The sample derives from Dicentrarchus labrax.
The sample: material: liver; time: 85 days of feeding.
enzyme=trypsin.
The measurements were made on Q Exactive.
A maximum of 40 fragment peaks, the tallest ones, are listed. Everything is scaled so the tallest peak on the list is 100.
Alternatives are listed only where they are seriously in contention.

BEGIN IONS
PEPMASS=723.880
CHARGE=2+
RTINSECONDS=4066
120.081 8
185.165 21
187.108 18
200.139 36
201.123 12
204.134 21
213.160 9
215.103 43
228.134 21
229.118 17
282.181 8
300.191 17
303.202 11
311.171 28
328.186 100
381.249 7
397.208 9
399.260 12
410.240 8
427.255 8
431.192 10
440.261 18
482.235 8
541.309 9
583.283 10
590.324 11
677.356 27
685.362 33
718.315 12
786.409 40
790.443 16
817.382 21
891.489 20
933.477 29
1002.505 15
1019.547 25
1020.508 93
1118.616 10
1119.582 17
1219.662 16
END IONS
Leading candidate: VDLVSFTGSTHVGK
Confidence: almost certain, 99%
Molecular formula: C64H103N17O21
Calculated monoisotopic mass: 1445.7514 Da
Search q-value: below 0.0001
Peak assignments:
120.081: imm(F)
185.165: internal-LV-CO
187.108: a2+
201.123: internal-DL-CO
204.134: y2+
213.160: internal-LV
215.103: b2+
229.118: internal-DL
300.191: a3+
303.202: y3+
328.186: b3+
399.260: a4+
427.255: b4+
440.261: y4+
541.309: y5+
685.362: y7+
786.409: y8+
933.477: y9+
1002.505: y10-H2O+
1020.508: y10+
1119.582: y11+